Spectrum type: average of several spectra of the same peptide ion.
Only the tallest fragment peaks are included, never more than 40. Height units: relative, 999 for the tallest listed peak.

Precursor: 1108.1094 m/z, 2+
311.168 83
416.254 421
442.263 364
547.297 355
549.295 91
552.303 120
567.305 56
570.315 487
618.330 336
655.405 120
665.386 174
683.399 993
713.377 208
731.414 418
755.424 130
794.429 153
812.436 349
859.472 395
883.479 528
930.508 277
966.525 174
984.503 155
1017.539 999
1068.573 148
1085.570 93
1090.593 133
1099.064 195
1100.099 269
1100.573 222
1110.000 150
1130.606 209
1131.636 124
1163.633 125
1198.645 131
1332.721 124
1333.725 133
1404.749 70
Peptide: VQTLQLEATTLSAQLAMLQR (high, 99%)
Modifications: none
Calculated monoisotopic mass: 2214.2042 Da
Explained intensity: 82%
Bond coverage: 14 of 19
Interpreted peaks:
416.254	y3+
547.297	y4+
618.330	y5+
731.414	y6+
859.472	y7+
930.508	y8+
1017.539	y9+
1130.606	y10+
1332.721	y12+
442.263	b4+
570.315	b5+
683.399	b6+
812.436	b7+
883.479	b8+
984.503	b9+
1085.570	b10+
1198.645	b11+
311.168	b3-H2O+
552.303	b5-H2O+
665.386	b6-H2O+
794.429	b7-H2O+
966.525	b9-H2O+
655.405	a6+
1099.064	precursor-H2O++
1333.725	y12+ isotope

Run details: The specimen is from Zea mays. Fragmentation by CID.